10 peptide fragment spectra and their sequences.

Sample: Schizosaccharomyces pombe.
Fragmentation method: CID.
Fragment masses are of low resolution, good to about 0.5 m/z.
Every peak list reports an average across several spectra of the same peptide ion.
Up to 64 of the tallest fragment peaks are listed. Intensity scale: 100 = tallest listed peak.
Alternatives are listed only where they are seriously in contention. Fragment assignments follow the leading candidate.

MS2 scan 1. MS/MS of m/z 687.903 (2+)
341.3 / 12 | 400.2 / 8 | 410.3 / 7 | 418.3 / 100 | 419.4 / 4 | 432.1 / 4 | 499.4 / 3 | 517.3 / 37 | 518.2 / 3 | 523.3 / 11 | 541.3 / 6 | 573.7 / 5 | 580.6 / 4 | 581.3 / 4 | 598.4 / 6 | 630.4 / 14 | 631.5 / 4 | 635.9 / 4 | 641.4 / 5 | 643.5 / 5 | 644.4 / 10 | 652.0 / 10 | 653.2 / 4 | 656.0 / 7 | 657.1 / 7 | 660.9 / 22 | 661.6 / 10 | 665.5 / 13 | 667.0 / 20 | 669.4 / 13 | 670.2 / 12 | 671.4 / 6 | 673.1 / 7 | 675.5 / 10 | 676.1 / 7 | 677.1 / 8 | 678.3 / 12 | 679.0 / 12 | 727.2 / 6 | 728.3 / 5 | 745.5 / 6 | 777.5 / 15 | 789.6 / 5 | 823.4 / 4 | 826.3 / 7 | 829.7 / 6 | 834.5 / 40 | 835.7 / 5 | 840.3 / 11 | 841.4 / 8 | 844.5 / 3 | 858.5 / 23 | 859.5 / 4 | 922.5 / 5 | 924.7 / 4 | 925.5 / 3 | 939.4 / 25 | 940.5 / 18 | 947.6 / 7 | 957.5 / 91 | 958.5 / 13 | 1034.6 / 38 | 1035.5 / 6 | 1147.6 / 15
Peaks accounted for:
- y4, 418.3
- y5 +V, 517.3
- y6 +I, 630.4
- y7 +F, 777.5
- y8 +G, 834.5
- y9 +L, 947.6
- y10 +S, 1034.6
- y11 +I, 1147.6
- b3 +NLI, 341.3
- b5 +SL, 541.3
- b6 +G, 598.4
- b7 +F, 745.5
- b8 +I, 858.5
- b9 +V, 957.5
- y5-H2O, 499.4
- b4-H2O, 410.3
- b5-H2O, 523.3
- b6-NH3, 581.3
- prec-H2O^2, 679.0
- y4+i, 419.4
- y5+i, 518.2
- y6+i, 631.5
- b8+i, 859.5
- b9+i, 958.5
- y10+i, 1035.5
Sequence: NLISLGFIVPSSK
Estimated confidence: 99%
Runners-up: -
Modified residues: none | Calculated mass: 1373.7919 Da | Organism: Schizosaccharomyces pombe

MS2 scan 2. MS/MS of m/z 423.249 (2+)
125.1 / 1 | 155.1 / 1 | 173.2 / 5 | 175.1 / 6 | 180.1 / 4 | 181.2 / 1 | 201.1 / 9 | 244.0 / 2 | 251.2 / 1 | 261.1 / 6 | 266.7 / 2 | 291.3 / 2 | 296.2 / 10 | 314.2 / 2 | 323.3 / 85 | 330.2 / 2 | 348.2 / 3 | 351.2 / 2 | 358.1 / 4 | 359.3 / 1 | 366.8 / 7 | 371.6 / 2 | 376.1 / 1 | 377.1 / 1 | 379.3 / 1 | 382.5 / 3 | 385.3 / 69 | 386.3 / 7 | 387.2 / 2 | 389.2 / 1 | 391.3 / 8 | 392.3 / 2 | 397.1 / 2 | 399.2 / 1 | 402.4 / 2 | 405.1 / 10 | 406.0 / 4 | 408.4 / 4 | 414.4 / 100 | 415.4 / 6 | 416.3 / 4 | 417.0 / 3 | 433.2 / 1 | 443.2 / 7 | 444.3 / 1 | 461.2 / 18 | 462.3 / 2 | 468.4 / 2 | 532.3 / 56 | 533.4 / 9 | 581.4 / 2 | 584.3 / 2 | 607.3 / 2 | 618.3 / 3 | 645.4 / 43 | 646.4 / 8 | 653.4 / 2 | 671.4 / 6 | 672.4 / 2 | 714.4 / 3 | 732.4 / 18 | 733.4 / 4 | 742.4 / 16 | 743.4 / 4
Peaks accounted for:
- y1 +R, 175.1
- y3 +PI, 385.3
- y4 +M(+15.99), 532.3
- y4^2, 266.7
- y5 +I, 645.4
- y5^2, 323.3
- y6 +S, 732.4
- y6^2, 366.8
- b2 +LS, 201.1
- b4 +IM(+15.99), 461.2
- b6 +PI, 671.4
- y6-H2O, 714.4
- b3-H2O, 296.2
- b4-H2O, 443.2
- b6-H2O, 653.4
- a2, 173.2
- prec-H2O^2, 414.4
- y3+i, 386.3
- b4-H2O+i, 444.3
- b4+i, 462.3
- y4+i, 533.4
- y5+i, 646.4
- b6+i, 672.4
- y6+i, 733.4
Sequence: LSIM(+15.99)PIR
Estimated confidence: 99%
Runners-up: -
Modified residues: oxidation on M4 | Calculated mass: 844.4841 Da | Organism: Schizosaccharomyces pombe

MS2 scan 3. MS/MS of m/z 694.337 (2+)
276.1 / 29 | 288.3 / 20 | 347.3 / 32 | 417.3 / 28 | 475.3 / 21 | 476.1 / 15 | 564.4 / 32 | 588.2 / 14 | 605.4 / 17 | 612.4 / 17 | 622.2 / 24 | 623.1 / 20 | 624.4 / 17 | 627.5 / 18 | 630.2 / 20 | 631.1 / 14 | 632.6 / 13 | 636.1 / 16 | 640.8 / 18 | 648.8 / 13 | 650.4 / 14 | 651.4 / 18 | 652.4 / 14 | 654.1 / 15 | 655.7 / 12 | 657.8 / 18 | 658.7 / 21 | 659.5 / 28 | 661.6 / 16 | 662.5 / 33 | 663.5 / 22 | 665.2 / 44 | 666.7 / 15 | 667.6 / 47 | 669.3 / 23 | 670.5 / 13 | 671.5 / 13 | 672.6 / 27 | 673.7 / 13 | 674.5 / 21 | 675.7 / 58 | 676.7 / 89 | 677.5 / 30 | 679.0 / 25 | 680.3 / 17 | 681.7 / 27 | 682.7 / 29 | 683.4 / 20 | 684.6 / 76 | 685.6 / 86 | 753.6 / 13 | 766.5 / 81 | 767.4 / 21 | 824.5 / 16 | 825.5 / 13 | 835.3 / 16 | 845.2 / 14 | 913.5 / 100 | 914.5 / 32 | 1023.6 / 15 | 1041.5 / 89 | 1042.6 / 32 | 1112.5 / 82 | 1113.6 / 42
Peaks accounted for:
- y2 +LR, 288.3
- y3 +E, 417.3
- y4 +F, 564.4
- y5 +T, 665.2
- y6 +T, 766.5
- y7 +F, 913.5
- y8 +Q, 1041.5
- y9 +A, 1112.5
- b2 +M(+15.99)Q, 276.1
- b3 +A, 347.3
- b4 +Q, 475.3
- b5 +F, 622.2
- b7 +TT, 824.5
- prec-H2O^2, 685.6
- y6+i, 767.4
- y7+i, 914.5
- y8+i, 1042.6
- y9+i, 1113.6
Sequence: M(+15.99)QAQFTTFELR
Estimated confidence: 99%
Runners-up: -
Modified residues: oxidation on M1 | Calculated mass: 1386.6602 Da | Organism: Schizosaccharomyces pombe

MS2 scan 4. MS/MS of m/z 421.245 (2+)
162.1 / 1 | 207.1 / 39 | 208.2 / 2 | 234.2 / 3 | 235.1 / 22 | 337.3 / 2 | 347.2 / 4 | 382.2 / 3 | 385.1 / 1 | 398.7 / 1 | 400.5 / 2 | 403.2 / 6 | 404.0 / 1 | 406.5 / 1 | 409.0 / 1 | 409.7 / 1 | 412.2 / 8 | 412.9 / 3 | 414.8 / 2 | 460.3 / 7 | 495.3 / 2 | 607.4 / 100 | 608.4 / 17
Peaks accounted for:
- y2 +SK, 234.2
- y3 +I, 347.2
- y4 +I, 460.3
- y5 +F, 607.4
- b2 +SF, 235.1
- b3 +F, 382.2
- b4 +I, 495.3
- b5 +I, 608.4
- a2, 207.1
- prec-H2O^2, 412.2
Sequence: SFFIISK
Estimated confidence: 98%
Runners-up: -
Modified residues: none | Calculated mass: 840.4745 Da | Organism: Schizosaccharomyces pombe

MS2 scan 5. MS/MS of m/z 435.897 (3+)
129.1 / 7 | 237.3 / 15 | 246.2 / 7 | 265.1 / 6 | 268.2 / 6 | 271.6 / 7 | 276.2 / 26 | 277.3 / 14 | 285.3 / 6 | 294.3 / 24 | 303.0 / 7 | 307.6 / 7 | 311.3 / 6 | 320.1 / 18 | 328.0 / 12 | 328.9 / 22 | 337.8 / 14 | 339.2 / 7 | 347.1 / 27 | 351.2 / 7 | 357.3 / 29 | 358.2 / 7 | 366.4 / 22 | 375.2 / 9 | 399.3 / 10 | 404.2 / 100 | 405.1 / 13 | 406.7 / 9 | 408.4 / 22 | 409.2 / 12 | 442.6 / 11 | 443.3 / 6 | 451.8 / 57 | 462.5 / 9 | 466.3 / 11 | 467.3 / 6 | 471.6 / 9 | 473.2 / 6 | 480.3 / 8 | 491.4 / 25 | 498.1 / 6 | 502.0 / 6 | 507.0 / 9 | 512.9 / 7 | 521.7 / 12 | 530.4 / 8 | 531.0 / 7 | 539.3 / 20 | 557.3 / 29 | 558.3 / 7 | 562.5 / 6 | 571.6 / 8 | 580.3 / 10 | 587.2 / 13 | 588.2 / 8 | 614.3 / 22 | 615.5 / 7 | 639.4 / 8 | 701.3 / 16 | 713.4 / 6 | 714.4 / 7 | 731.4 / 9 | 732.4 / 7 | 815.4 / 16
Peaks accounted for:
- y2 +TR, 276.2
- y3 +A, 347.1
- y4 +G, 404.2
- y5 +S, 491.4
- y5^2, 246.2
- y8^2 +GSN, 375.2
- b3 +KVE, 357.3
- b5 +SL, 557.3
- b6 +G, 614.3
- b6^2, 307.6
- b7 +S, 701.3
- b7^2, 351.2
- b8 +N, 815.4
- b8^2, 408.4
- b9^2 +S, 451.8
- b10^2 +G, 480.3
- y5-H2O, 473.2
- b3-H2O, 339.2
- b5-H2O, 539.3
- b8-H2O^2, 399.3
- b3+i, 358.2
- y4+i, 405.1
- b5+i, 558.3
Sequence: KVESLGSNSGATR
Estimated confidence: 99%
Runners-up: -
Modified residues: none | Calculated mass: 1304.6684 Da | Organism: Schizosaccharomyces pombe

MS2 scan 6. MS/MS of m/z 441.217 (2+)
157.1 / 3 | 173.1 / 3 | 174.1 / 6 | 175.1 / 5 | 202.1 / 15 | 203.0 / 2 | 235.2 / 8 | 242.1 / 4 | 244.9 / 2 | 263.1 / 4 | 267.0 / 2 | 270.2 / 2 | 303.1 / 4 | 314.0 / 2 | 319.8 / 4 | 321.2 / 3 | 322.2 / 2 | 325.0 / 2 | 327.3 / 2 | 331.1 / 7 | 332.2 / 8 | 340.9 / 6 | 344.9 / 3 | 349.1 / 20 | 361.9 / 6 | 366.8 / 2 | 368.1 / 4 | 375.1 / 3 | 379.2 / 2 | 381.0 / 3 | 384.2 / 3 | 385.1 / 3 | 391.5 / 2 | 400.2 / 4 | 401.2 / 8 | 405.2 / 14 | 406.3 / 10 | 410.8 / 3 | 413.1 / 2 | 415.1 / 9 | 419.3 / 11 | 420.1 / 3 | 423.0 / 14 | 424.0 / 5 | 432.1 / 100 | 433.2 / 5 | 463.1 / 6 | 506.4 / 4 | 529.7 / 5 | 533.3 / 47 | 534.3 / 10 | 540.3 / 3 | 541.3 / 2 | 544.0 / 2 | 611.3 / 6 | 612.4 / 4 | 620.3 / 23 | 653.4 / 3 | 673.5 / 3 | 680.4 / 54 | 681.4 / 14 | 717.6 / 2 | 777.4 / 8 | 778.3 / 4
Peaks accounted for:
- y1 +R, 175.1
- y2 +F, 322.2
- y3 +P, 419.3
- y4 +N, 533.3
- y5 +F, 680.4
- b2 +NS, 202.1
- b3 +F, 349.1
- y1-H2O, 157.1
- y3-H2O, 401.2
- b3-H2O, 331.1
- b3-NH3, 332.2
- a2, 174.1
- a3, 321.2
- prec-H2O^2, 432.1
- y3+i, 420.1
- y4+i, 534.3
- y5+i, 681.4
Sequence: NSFNPFR
Estimated confidence: 99%
Runners-up: -
Modified residues: none | Calculated mass: 880.4192 Da | Organism: Schizosaccharomyces pombe

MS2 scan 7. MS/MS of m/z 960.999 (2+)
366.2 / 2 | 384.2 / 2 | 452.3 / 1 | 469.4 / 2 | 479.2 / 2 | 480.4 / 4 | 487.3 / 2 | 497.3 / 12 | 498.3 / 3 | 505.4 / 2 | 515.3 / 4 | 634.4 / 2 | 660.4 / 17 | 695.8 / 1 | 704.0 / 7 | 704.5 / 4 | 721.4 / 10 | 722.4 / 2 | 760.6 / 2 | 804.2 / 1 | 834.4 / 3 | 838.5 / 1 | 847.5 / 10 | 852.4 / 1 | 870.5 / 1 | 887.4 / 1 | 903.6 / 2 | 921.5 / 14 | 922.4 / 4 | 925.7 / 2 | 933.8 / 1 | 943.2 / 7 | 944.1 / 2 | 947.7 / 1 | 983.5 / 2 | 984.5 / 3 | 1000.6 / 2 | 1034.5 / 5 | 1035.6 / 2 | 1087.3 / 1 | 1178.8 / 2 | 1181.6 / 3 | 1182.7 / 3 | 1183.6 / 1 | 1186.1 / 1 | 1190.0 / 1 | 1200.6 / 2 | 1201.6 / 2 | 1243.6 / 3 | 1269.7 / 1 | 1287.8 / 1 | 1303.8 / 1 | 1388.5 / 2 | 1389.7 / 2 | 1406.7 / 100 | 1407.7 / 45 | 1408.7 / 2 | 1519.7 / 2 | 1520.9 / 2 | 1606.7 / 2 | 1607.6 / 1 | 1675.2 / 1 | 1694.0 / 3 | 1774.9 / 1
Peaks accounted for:
- y6, 721.4
- y7 +L, 834.4
- y8 +S, 921.5
- y9 +L, 1034.5
- y10 +F, 1181.6
- y12 +PQ, 1406.7
- y12^2, 704.0
- y13^2 +I, 760.6
- y15 +SS, 1694.0
- y15^2, 847.5
- b5, 515.3
- b9, 1000.6
- b11 +SL, 1200.6
- b16, 1774.9
- y12-NH3, 1389.7
- b4-H2O, 384.2
- b5-H2O, 497.3
- b9-NH3, 983.5
- b12-H2O, 1269.7
- y8+i, 922.4
- y9+i, 1035.6
- b11+i, 1201.6
- y12+i, 1407.7
Sequence: NISSIPQFLSLSEEQTK
Estimated confidence: 99%
Runners-up: -
Modified residues: none | Calculated mass: 1919.9840 Da | Organism: Schizosaccharomyces pombe

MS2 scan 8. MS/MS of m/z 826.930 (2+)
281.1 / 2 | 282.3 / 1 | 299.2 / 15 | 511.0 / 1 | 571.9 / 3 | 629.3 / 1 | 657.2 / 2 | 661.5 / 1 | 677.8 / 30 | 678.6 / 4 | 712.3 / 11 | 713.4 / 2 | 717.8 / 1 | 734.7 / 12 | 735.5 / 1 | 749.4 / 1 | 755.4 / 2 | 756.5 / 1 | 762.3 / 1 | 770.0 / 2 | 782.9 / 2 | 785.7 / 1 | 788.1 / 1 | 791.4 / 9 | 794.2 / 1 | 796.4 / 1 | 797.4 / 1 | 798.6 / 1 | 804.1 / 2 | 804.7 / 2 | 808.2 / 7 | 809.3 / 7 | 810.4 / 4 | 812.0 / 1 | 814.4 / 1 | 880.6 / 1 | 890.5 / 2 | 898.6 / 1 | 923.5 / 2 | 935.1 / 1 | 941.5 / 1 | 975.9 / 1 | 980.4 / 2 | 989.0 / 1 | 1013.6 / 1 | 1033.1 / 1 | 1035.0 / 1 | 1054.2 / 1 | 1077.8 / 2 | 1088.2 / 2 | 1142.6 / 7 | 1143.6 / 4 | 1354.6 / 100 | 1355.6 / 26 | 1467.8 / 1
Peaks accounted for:
- y6, 712.3
- y10, 1142.6
- y10^2, 571.9
- y12 +PD, 1354.6
- y12^2, 677.8
- y13^2 +I, 734.7
- b3 +NAI, 299.2
- b9-H2O, 923.5
- y6+i, 713.4
- y10+i, 1143.6
- y12+i, 1355.6
Sequence: NAIPDPFSVSTYTLK
Estimated confidence: 99%
Runners-up: -
Modified residues: none | Calculated mass: 1651.8457 Da | Organism: Schizosaccharomyces pombe

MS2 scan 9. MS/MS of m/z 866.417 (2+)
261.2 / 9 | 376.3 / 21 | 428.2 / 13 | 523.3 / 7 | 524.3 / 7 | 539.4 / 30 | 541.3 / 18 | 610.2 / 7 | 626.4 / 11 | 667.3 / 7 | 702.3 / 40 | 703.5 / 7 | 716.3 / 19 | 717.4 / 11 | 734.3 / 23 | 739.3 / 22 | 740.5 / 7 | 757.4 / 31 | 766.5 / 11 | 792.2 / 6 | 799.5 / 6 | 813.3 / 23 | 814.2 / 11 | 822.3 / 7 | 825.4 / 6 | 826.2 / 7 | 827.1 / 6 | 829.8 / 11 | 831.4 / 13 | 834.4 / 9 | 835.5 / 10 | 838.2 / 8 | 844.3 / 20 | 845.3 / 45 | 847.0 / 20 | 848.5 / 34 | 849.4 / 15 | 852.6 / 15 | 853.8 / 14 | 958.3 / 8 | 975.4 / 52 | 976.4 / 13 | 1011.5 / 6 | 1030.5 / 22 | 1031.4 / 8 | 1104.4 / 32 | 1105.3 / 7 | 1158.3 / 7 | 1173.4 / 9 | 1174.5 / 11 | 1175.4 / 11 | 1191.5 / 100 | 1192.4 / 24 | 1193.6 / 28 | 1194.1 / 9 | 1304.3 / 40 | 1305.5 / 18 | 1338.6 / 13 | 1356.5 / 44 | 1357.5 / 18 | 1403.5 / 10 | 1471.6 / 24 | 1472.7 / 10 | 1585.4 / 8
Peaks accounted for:
- y2 +NK, 261.2
- y3 +D, 376.3
- y4 +Y, 539.4
- y5 +Y, 702.3
- y7 +LC(+57.02), 975.4
- y8 +E, 1104.4
- y9 +S, 1191.5
- y11 +VL, 1403.5
- y12^2 +Q, 766.5
- b4, 428.2
- b5 +L, 541.3
- b7 +SE, 757.4
- b9 +LC(+57.02), 1030.5
- b10 +Y, 1193.6
- b11 +Y, 1356.5
- b12 +D, 1471.6
- y6-H2O, 844.3
- y6-NH3, 845.3
- y7-NH3, 958.3
- y9-H2O, 1173.4
- y9-NH3, 1174.5
- b5-H2O, 523.3
- b6-H2O, 610.2
- b7-H2O, 739.3
- b11-H2O, 1338.6
- y7+i, 976.4
- b9+i, 1031.4
- y8+i, 1105.3
- y9+i, 1192.4
- b11+i, 1357.5
- b12+i, 1472.7
Sequence: ISQVLSELC(+57.02)YYDNK
Estimated confidence: 99%
Runners-up: -
Modified residues: carbamidomethylation on C9 | Calculated mass: 1730.8185 Da | Organism: Schizosaccharomyces pombe

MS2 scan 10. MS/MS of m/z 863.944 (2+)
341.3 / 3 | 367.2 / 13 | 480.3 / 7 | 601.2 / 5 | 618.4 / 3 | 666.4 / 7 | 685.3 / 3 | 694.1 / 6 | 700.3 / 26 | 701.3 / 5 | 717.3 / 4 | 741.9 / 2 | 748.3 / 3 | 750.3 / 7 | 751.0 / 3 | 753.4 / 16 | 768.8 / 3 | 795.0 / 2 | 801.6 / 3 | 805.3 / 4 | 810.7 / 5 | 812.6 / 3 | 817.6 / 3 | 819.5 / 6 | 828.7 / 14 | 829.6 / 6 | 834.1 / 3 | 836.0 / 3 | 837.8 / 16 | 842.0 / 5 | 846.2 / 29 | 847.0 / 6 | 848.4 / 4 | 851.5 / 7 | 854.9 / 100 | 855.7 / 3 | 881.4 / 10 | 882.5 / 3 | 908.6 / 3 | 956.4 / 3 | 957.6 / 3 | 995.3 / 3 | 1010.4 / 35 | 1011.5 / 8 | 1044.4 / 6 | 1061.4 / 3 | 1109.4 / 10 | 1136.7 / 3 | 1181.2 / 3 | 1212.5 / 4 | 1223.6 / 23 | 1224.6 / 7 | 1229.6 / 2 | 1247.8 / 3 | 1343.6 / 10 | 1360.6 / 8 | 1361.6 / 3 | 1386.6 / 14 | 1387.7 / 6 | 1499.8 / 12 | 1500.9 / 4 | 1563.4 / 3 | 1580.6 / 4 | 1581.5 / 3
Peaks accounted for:
- y3 +GYK, 367.2
- y4 +I, 480.3
- y5 +W, 666.4
- y6 +S, 753.4
- y7 +Q, 881.4
- y8 +E, 1010.4
- y9 +V, 1109.4
- y10 +N, 1223.6
- y11 +Y, 1386.6
- y12 +L, 1499.8
- b3 +QVL, 341.3
- b5 +YN, 618.4
- b6 +V, 717.3
- b7 +E, 846.2
- b9 +QS, 1061.4
- b11 +WI, 1360.6
- b5-NH3, 601.2
- b6-NH3, 700.3
- b8-H2O, 956.4
- b9-NH3, 1044.4
- b10-H2O, 1229.6
- b11-NH3, 1343.6
- prec-H2O^2, 854.9
- b6-NH3+i, 701.3
- y7+i, 882.5
- y8+i, 1011.5
- y10+i, 1224.6
- b11+i, 1361.6
- y11+i, 1387.7
- y12+i, 1500.9
Sequence: QVLYNVEQSWIGYK
Estimated confidence: 99%
Runners-up: -
Modified residues: none | Calculated mass: 1725.8726 Da | Organism: Schizosaccharomyces pombe